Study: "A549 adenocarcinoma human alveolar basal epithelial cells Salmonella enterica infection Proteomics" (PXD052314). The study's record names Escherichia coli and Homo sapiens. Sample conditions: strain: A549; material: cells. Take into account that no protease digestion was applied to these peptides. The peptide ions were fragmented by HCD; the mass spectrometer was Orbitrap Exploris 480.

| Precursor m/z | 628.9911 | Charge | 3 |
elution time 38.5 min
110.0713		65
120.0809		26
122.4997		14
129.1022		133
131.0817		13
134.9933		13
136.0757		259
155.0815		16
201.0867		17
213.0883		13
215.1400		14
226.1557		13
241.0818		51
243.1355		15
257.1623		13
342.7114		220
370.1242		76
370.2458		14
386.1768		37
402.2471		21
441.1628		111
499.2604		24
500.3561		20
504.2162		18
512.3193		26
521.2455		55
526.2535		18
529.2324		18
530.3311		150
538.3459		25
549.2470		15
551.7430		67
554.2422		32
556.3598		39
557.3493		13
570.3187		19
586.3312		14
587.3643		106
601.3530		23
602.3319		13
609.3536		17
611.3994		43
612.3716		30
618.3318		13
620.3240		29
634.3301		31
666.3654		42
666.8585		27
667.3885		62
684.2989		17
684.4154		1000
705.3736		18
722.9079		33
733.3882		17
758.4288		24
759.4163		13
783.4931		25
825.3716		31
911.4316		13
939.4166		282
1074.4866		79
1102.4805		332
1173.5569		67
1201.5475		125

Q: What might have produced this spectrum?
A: [Gln->pyro-Glu]-QEEAIDRNYVPGKVRQ (99%)

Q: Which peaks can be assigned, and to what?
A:
ion	m/z
y3 +VRQ	402.2471
y5 +GK	587.3643
y6 +P	684.4154
y6²⁺	342.7114
y7 +V	783.4931
y11²⁺	666.3654
y12²⁺ +I	722.9079
y13²⁺ +A	758.4288
b2 +[Gln->pyro-Glu]-QE	241.0818
b3 +E	370.1242
b4 +A	441.1628
b5 +I	554.2422
b7 +DR	825.3716
b8 +N	939.4166
b9 +Y	1102.4805
b9²⁺	551.7430
b10 +V	1201.5475
y4-NH3²⁺	257.1623
y6-NH3	667.3885
a2	213.0883
a5	526.2535
a9	1074.4866
a10	1173.5569
internal PG	155.0815
internal EA	201.0867
internal DRN	386.1768
internal IDRN	499.2604
internal PGKVR	538.3459
Imm-Y	136.0757

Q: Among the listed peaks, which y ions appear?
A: y3, y5, y6, y7, y11, y12 and y13.

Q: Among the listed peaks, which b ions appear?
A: b2, b3, b4, b5, b7, b8, b9 and b10.